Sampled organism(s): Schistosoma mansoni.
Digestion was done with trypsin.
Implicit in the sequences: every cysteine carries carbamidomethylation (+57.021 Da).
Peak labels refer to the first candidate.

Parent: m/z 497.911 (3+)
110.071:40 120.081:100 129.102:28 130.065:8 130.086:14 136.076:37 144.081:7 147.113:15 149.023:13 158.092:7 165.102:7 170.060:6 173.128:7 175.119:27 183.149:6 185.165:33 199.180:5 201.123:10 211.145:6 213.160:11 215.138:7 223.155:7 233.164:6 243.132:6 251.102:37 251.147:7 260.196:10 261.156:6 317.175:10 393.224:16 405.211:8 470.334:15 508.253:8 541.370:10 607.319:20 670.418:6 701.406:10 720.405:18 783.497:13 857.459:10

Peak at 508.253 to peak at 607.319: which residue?
With a residue mass of 99.068, valine (V) matches the gap of 99.066.

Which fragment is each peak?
[(175.119, "y1+ +R"), (393.224, "y3+ +FA"), (508.253, "y4+ +D"), (607.319, "y5+ +V"), (720.405, "y6+ +L"), (857.459, "y7+ +H"), (158.092, "y1-NH3+"), (251.102, "a2+"), (185.165, "internal LV-CO"), (213.160, "internal LV"), (215.138, "internal IE-CO"), (243.132, "internal IE"), (110.071, "immonium H"), (120.081, "immonium F"), (136.076, "immonium Y")]

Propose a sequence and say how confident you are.
DYIENHLVDFAR - very high, 99%

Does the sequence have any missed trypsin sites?
Count: 0.

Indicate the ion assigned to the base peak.
m/z 120.081 is identified as immonium F, representing the immonium ion of phenylalanine.

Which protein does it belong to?
Large ribosomal subunit protein mL43 (A0A3Q0KE90), residues 45 to 56.